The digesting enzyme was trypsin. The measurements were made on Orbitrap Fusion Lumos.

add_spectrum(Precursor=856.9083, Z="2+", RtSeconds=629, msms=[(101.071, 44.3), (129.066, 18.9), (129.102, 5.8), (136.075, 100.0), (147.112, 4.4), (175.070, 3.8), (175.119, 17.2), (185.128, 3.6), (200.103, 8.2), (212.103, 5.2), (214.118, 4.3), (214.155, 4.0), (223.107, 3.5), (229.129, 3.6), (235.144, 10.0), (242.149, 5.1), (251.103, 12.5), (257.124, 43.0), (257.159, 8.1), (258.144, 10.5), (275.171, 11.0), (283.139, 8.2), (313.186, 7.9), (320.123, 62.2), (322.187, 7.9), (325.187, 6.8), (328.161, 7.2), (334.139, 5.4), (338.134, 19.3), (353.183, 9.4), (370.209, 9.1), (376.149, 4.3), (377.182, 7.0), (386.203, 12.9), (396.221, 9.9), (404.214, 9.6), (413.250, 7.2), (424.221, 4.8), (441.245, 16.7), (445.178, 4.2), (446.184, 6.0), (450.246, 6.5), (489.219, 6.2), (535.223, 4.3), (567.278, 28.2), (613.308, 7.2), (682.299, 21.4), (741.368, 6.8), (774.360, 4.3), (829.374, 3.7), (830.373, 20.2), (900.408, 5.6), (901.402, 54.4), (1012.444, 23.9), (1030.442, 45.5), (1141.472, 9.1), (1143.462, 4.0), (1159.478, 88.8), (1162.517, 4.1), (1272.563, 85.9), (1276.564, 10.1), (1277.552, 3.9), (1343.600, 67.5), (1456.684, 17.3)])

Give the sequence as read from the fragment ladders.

The precursor has m/z 856.9083 and charge 2+, which gives a neutral mass of 1711.802 Da.

y series, C-terminal end first, starting from the mass of water plus a proton (19.018):
y1 175.119: +156.101 = R
y2 322.187: +147.068 = F
y3 450.246: +128.059 = Q
y4 613.308: +163.062 = Y
y5 741.368: +128.060 = Q
y6 901.402: +160.034 = C(+57.02)
y7 1030.442: +129.040 = E
y8 1159.478: +129.036 = E
y9 1272.563: +113.085 = L/I
y10 1343.600: +71.037 = A
y11 1456.684: +113.084 = L/I
Gap between the last y ion and the whole peptide (MH+): 256.13 = a mass that would fit Q + Q

b ladder, starting at 1.007 for a proton, read from the N-terminus:
b(n) 129.066: +128.059 = a gap (could be Q, or A + G, in either order)
b(n) 257.124: +128.058 = Q
b(n) 370.209: +113.085 = L/I
b(n) 441.245: +71.036 = A

Result: {128.059}QLALEEC[Carbamidomethyl]QYQFR, incomplete where a mass is shown. Any L could be I.

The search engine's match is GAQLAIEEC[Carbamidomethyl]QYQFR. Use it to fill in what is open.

GA weighs 128.059, for the gap of 128.059.
Total: 1711.799 Da calculated, 1711.802 Da from the precursor.

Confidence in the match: 0.99
Fragment ions:
136.075: Imm-Y
1159.478: y_8
1272.563: y_9
1343.600: y_10
901.402: y_6
1030.442: y_7
101.071: a_2
257.124: b_3
129.066: b_2
1456.684: y_11
175.119: y_1
441.245: b_5
353.183: b_4-NH3
370.209: b_4
1141.472: y_8-H2O
200.103: AQ internal
322.187: y_2
313.186: AQL internal
413.250: a_5
613.308: y_4
741.368: y_5
450.246: y_3
242.149: QL internal
424.221: b_5-NH3
214.155: QL-CO internal
185.128: LA internal
229.129: a_3